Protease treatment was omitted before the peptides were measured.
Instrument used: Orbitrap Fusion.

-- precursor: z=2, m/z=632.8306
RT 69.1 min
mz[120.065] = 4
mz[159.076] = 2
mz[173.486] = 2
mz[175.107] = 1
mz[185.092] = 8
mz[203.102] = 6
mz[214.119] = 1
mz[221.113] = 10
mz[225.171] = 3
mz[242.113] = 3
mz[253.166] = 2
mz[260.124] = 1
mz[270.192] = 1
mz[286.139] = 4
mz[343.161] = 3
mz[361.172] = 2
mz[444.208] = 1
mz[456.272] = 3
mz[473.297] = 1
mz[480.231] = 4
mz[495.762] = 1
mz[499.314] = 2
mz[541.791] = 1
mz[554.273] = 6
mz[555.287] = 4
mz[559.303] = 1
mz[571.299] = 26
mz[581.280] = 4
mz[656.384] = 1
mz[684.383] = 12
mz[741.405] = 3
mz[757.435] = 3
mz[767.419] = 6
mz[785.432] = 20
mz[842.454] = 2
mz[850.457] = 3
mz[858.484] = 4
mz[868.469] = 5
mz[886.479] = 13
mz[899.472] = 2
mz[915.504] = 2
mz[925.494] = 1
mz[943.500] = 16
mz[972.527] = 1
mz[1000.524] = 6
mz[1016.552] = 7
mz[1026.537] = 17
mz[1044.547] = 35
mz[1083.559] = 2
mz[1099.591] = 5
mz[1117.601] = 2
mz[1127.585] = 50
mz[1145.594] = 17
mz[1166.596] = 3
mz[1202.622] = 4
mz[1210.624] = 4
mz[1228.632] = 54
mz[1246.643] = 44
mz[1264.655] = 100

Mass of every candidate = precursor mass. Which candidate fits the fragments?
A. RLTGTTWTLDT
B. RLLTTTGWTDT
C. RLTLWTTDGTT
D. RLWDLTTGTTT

D

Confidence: very strong
Ions assigned:
| m/z | ion |
|---|---|
| 120.065 | y1 |
| 159.076 | int(TG) |
| 203.102 | y2-18 |
| 221.113 | y2 |
| 242.113 | int(TTG-18) |
| 253.166 | b2-17 |
| 260.124 | int(TTG) |
| 270.192 | b2 |
| 361.172 | y4-18 |
| 456.272 | b3 |
| 480.231 | y5 |
| 554.273 | b4-17 |
| 571.299 | b4 |
| 581.280 | y6 |
| 656.384 | a5 |
| 684.383 | b5 |
| 757.435 | a6 |
| 767.419 | b6-18 |
| 785.432 | b6 |
| 858.484 | a7 |
| 868.469 | b7-18 |
| 886.479 | b7 |
| 915.504 | a8 |
| 925.494 | b8-18 |
| 943.500 | b8 |
| 1016.552 | a9 |
| 1026.537 | b9-18 |
| 1044.547 | b9 |
| 1117.601 | a10 |
| 1127.585 | b10-18 |
| 1145.594 | b10 |
| 1264.655 | prec |